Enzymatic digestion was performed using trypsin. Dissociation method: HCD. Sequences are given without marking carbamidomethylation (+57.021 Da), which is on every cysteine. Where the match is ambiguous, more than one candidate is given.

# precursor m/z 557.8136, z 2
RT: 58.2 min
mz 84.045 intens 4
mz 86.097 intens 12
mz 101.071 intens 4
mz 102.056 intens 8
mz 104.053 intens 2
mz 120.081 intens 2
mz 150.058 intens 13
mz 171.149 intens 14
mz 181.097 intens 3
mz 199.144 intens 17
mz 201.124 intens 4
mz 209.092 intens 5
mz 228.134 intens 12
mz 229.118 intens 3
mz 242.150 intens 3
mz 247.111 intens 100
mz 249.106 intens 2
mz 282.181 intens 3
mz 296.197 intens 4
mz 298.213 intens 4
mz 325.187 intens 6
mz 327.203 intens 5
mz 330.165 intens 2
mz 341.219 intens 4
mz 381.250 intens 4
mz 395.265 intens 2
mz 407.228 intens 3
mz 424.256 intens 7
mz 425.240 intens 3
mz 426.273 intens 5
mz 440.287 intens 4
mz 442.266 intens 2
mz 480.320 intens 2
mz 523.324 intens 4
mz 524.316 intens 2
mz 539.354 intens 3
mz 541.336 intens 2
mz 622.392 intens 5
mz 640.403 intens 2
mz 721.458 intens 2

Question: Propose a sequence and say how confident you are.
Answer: VVVQLTVEPM (confident)

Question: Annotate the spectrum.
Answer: 84.045 immonium E-H2O, 86.097 immonium L/I, 101.071 immonium Q, 102.056 immonium E, 104.053 immonium M, 150.058 y1, 171.149 a2, 199.144 b2, 201.124 int TV, 228.134 int VQ, 229.118 int VE, 242.150 int QL, 247.111 y2, 298.213 b3, 327.203 int VVQ, 330.165 int TVE, 341.219 int VQL, 426.273 b4, 440.287 int VVQL, 442.266 int VQLT, 539.354 b5, 622.392 b6-H2O, 640.403 b6, 721.458 b7-H2O